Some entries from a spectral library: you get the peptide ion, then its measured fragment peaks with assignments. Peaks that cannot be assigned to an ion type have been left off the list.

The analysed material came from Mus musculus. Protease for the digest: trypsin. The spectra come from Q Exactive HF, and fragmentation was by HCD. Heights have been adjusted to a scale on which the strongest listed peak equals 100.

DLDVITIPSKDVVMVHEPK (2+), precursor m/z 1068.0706
	129.102=9.9 y1-H2O
	147.112=7.0 y1
	187.107=3.9 int(DV-CO)
	197.128=2.4 int(IT-H2O)
	201.123=19.4 a2
	213.160=2.2 int(VI)
	215.102=8.2 int(DV)
	215.138=3.3 int(IT)
	226.155=3.6 y2-H2O
	229.118=19.4 b2
	244.164=23.2 y2
	267.109=17.4 int(HE)
	296.194=3.7 int(VIT-H2O)
	313.185=2.4 int(PSK)
	314.208=2.3 int(VIT)
	328.186=10.3 int(LDV)
	344.144=95.5 b3
	355.197=12.9 y3-H2O
	366.179=2.5 int(VHE)
	373.210=2.3 y3
	415.216=23.2 a4
	429.236=2.9 int(DVIT)
	443.212=67.1 b4
	497.214=2.9 int(MVHE)
	510.267=19.4 y4
	527.268=2.1 y9^2
	556.297=17.2 b5
	609.336=8.4 y5
	626.348=7.8 int(PSKDVV)
	639.333=51.9 b6-H2O
	657.342=22.9 b6
	683.360=4.4 y12^2
	740.382=4.3 y6
	752.420=13.8 b7-H2O
	839.433=2.7 y7
	881.977=2.4 b16^2
	946.496=4.1 b17^2
	1053.534=4.4 y9
	1268.680=2.3 y11
	1348.698=2.9 y12-NH3
	1365.715=100.0 y12
	1478.798=12.2 y13
	1579.842=20.7 y14
	1625.875=2.7 b15
	1692.915=4.0 y15
Reliability: 0.99

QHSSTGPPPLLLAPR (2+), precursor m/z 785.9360
	175.119=32.7 y1
	225.098=6.6 int(HS)
	248.113=55.7 b2-H2O
	249.097=100.0 b2-NH3
	255.144=7.0 y2-NH3
	266.124=37.0 b2
	272.170=22.1 y2
	335.144=20.4 b3-H2O
	336.128=42.7 b3-NH3
	343.206=8.1 y3
	353.152=6.5 b3
	423.159=6.3 b4-NH3
	456.291=14.0 y4
	776.930=37.8 parent-H2O^2
	777.431=39.6 parent-NH3^2
	779.513=6.9 y7
	876.565=26.6 y8
	973.617=72.6 y9
	1030.638=74.5 y10
	1131.689=32.7 y11
	1218.713=38.3 y12
	1287.718=6.2 y13-H2O
	1305.752=84.4 y13
Reliability: 0.99

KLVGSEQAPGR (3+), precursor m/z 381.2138
	129.113=4.1 imm R
	157.109=3.2 y1-H2O
	158.091=20.0 y1-NH3
	165.100=24.4 y3^2
	175.118=100.0 y1
	215.113=3.3 y2-NH3
	226.118=3.1 int(APG)
	232.140=16.6 y2
	242.185=3.4 b2
	312.165=15.6 y3-NH3
	329.192=79.5 y3
	341.255=7.8 b3
	373.169=3.4 int(VGSE)
	383.199=3.1 y4-NH3
	398.276=3.8 b4
	400.227=34.8 y4
	467.295=3.3 b5-H2O
	485.308=9.5 b5
	511.260=11.2 y5-NH3
	528.292=7.1 y5
	596.341=3.3 b6-H2O
	614.347=8.6 b6
	742.408=3.3 b7
Reliability: 0.99

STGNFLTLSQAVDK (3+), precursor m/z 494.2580
	120.081=100.0 imm F
	129.102=64.9 y1-H2O
	130.086=29.5 y1-NH3
	147.112=52.5 y1
	161.092=18.7 a2
	171.075=4.4 b2-H2O
	189.086=12.2 b2
	228.096=3.6 b3-H2O
	244.130=4.9 y2-H2O
	262.139=22.3 y2
	273.118=4.3 int(TGN)
	287.133=27.7 int(SQA)
	319.139=6.3 int(GNF)
	360.151=6.1 b4
	361.206=14.5 y3
	400.220=3.8 int(LSQA)
	432.244=22.7 y4
	490.190=4.9 b5-NH3
	507.217=12.0 b5
	543.276=4.3 y5-NH3
	560.300=6.3 y5
	647.332=38.5 y6
	760.414=14.9 y7
	861.468=10.7 y8
Reliability: 0.99

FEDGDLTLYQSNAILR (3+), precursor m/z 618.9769
	120.081=67.6 imm F
	136.075=100.0 imm Y
	158.092=6.3 y1-NH3
	173.055=5.2 int(DG)
	175.119=30.2 y1
	187.143=6.1 int(LT-CO)
	197.128=8.2 int(LT-H2O)
	201.123=8.9 int(DL-CO)
	202.082=2.5 int(SN)
	215.138=8.1 int(LT)
	229.117=2.7 int(DL)
	249.122=17.1 a2
	271.176=2.4 y2-NH3
	273.117=8.6 int(SNA)
	277.119=11.9 b2
	288.080=7.1 int(DGD)
	288.201=11.9 y2
	292.130=9.2 int(YQ)
	392.143=5.3 b3
	392.225=2.0 y7-H2O^2
	401.288=6.5 y3
	417.122=4.9 int(EDGD)
	472.322=11.3 y4
	546.180=1.9 b5-H2O
	564.186=8.4 b5
	586.363=14.6 y5
	673.397=49.2 y6
	760.314=9.6 b7-H2O
	783.441=5.3 y7-H2O
	784.434=14.5 y7-NH3
	801.454=32.0 y7
	873.395=2.2 b8-H2O
	947.496=2.6 y8-NH3
	964.518=24.5 y8
	1077.595=6.5 y9
Reliability: 0.99